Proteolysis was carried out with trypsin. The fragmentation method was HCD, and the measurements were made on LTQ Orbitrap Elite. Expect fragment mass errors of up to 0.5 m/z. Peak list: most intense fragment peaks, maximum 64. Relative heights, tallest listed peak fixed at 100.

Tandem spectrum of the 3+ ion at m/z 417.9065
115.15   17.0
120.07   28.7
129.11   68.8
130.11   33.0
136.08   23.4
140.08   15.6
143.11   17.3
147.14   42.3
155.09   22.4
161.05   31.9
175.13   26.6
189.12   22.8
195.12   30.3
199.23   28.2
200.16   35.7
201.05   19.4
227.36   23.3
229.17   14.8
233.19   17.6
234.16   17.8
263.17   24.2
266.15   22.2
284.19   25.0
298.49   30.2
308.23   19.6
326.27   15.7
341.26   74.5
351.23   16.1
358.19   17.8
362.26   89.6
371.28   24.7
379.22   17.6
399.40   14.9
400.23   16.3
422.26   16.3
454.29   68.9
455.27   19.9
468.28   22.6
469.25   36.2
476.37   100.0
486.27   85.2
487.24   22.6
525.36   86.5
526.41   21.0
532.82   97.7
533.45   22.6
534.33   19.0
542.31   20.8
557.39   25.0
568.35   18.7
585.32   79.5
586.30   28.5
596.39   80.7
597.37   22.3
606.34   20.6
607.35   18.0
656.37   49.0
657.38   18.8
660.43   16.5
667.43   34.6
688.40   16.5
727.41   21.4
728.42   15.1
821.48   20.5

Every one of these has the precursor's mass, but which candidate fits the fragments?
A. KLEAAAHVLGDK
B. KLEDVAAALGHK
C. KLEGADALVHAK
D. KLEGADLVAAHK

Option B, KLEDVAAALGHK. The b and y ion matches total 3 for A, 16 for B, 6 for C and 6 for D.

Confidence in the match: 99%
Peak assignments: 129.11 is y1-H2O, 147.14 is y1, 263.17 is y5 2+, 266.15 is y2-H2O, 284.19 is y2, 298.49 is y6 2+, 341.26 is y3, 371.28 is b3, 454.29 is y4, 455.27 is y4 M+1, 468.28 is b4-H2O, 469.25 is b4-NH3, 486.27 is b4, 487.24 is b4 M+1, 525.36 is y5, 526.41 is y5 M+1, 557.39 is a5, 568.35 is b5-NH3, 585.32 is b5, 586.30 is b5 M+1, 596.39 is y6, 597.37 is y6 M+1, 656.37 is b6, 657.38 is b6 M+1, 667.43 is y7, 727.41 is b7